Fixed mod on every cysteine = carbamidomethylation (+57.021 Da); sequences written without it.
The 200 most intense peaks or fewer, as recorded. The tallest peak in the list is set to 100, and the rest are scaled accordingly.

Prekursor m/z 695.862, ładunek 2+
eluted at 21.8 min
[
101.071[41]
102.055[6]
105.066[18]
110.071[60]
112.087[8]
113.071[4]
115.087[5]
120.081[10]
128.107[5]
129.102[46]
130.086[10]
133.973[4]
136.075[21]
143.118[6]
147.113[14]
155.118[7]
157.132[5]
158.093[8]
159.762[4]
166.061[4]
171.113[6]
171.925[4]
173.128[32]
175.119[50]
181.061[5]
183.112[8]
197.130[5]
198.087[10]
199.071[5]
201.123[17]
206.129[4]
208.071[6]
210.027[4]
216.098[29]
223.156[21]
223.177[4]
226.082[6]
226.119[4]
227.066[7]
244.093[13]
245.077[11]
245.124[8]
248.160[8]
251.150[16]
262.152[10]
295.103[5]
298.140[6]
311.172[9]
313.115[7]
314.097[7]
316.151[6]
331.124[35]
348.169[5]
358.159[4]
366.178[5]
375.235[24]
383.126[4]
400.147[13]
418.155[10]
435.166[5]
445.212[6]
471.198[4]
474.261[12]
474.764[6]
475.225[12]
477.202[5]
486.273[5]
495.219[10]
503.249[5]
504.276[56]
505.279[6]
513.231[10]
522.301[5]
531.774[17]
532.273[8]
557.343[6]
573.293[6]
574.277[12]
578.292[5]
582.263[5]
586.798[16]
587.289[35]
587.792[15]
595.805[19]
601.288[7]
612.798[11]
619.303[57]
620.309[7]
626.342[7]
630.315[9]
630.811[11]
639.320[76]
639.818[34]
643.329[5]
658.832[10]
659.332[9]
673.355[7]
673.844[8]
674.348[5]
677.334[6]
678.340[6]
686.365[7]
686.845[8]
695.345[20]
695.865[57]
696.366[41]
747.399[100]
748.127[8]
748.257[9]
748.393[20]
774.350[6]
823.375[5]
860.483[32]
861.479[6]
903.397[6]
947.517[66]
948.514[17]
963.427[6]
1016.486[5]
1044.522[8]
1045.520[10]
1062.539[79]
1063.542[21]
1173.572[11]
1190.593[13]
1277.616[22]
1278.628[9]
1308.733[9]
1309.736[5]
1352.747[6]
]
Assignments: y1 = 175.119; y2 = 262.152; y3 = 375.235; y4 = 504.276; y5 = 619.303; y6 = 747.399; y7 = 860.483; y8 = 947.517; y8 2+ = 474.261; y9 = 1062.539; y9 2+ = 531.774; y10 = 1190.593; y10 2+ = 595.805; y11 2+ = 639.320; b2 = 201.123; b9 = 1016.486; y1-NH3 = 158.093; y2-NH3 = 245.124; y5-H2O = 601.288; y9-H2O = 1044.522; y9-NH3 = 1045.520; y10-NH3 = 1173.572; y10-H2O 2+ = 586.798; y10-NH3 2+ = 587.289; y11-H2O 2+ = 630.315; y11-NH3 2+ = 630.811; b2-H2O = 183.112; b3-H2O = 311.172; b5-H2O = 513.231; a2 = 173.128; precursor 2+ = 695.865; internal SQ-H2O = 198.087; internal SQ = 216.098; internal DE-H2O = 227.066; internal QD = 244.093; internal DE = 245.077; internal DSI-H2O = 298.140; internal SQD-H2O = 313.115; internal DSI = 316.151; internal SQD = 331.124; internal DEL = 358.159; internal SQDS = 418.155; imm Q = 101.071; imm E = 102.055; imm R-NH3 = 112.087; y8 2+ isotope = 474.764; y4 isotope = 505.279; y9 2+ isotope = 532.273; y10-NH3 2+ isotope = 587.792; y5 isotope = 620.309; y11 2+ isotope = 639.818; precursor 2+ isotope = 696.366; y8 isotope = 948.514; y9 isotope = 1063.542
Shortlist:
* ISQDSIKDELSR (confidence 99%)
PTMs: none
Chemical formula: C57H99N17O23
Explained intensity: 64%
Bonds covered: 11 of 11
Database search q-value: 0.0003
Source protein: Exported protein 3 (PF3D7_1024800, Q8IJF6)
Protein positions: 368-379
Taxon: Plasmodium falciparum
Order taken from the database: none

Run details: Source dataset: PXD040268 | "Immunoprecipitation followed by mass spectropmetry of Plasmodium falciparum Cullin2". The biological material was derived from Plasmodium falciparum 3D7. Sample conditions: material: asexual blood-stage parasites (saponin-isolated); genotype: PfCullin-2-cDDHA knock-in (HA-tagged); treatment: bait PfCullin-2-HA; extract: anti-HA immunoprecipitate. The digesting enzyme was trypsin. Precursors were fragmented using HCD; instrument: Q Exactive HF.